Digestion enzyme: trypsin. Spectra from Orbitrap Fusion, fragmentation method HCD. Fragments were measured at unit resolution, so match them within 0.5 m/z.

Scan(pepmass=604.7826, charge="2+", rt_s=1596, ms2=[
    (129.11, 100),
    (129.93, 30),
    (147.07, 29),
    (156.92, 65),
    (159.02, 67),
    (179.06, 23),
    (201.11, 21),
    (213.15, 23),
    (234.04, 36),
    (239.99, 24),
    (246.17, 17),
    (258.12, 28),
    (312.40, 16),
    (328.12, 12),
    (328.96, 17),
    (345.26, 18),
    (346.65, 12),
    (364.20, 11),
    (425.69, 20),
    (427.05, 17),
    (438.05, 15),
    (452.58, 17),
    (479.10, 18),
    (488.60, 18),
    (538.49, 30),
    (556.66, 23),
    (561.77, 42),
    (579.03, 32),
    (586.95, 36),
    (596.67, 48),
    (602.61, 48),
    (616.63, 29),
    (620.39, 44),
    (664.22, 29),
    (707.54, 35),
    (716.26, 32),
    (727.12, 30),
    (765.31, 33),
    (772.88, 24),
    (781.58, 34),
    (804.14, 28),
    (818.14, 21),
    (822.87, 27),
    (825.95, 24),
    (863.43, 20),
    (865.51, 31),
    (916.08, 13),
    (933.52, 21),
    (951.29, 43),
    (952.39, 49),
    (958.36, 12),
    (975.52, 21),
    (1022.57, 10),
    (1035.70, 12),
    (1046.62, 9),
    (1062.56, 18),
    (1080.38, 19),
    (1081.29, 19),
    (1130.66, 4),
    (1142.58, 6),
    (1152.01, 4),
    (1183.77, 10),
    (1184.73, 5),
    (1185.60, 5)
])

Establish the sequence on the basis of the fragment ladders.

The precursor has m/z 604.7826 and charge 2+, which gives a neutral mass of 1207.551 Da.

From a start of water plus a proton (19.018), the y ions read from the C-terminal end:
y1 147.07: +128.05 = K/Q
y2 234.04: +86.97 = S
y? 664.22: +430.18 = a gap (residues unknown)
y? 765.31: +101.09 = T
y? 951.29: +185.98 = W
y? 1080.38: +129.09 = E
What remains between the final y ion and the whole peptide (MH+)? 128.18 = K/Q

From these steps alone: (K/Q)EWT{430.18}S(K/Q).

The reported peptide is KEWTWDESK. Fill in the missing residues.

430.18 Da is WDE, whose residues add up to 430.149.
The peptide's calculated mass is 1207.551 Da.

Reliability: very strong, 99%
Assignments: 129.11 is y1-H2O, 147.07 is y1, 159.02 is W immonium, 234.04 is y2, 239.99 is b2-H2O, 258.12 is b2, 596.67 is prec-NH3 2+, 664.22 is y5, 765.31 is y6, 951.29 is y7, 958.36 is b7-NH3, 1080.38 is y8